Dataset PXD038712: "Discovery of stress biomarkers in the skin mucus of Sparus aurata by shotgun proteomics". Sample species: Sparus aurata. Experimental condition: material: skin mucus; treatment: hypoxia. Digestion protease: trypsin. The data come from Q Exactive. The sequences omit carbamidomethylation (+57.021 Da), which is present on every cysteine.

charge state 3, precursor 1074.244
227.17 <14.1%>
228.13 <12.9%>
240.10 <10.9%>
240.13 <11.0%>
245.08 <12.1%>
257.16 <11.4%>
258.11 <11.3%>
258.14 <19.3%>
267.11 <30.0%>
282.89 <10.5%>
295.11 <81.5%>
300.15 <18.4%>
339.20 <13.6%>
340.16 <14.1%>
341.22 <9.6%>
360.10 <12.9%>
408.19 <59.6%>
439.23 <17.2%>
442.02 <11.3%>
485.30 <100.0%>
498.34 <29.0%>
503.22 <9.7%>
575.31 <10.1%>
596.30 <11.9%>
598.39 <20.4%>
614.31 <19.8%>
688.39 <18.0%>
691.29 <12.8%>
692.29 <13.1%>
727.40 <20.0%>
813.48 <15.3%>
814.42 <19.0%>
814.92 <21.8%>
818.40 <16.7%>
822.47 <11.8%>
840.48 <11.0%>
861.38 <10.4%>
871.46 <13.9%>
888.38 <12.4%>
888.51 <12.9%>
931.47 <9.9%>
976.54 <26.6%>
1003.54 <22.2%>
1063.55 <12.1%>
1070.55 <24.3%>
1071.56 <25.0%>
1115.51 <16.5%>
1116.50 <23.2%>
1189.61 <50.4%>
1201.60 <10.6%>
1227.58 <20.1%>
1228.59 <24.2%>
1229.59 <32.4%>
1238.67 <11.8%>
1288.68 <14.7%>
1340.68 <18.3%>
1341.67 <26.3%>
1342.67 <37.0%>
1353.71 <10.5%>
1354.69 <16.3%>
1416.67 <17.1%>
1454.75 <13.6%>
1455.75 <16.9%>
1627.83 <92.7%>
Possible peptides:
1) AIDQSVLLLQSEQELTVDYVYSQLPLQK (strong, 90%)
Bonds covered: 10 of 27 | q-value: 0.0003 | Taxon: Sparus aurata | Neutral mass: 3219.710 Da
What each peak is:
485.30 y(4)+
976.54 y(8)+
598.39 y(5)+
727.40 b(7)+
614.31 b(6)+
258.14 y(2)-NH3+
300.15 b(3)+
813.48 y(7)+
339.20 QLP internal
596.30 b(6)-H2O+
822.47 b(8)-H2O+
1238.67 y(10)+
257.16 y(2)-H2O+
840.48 b(8)+
1353.71 y(11)+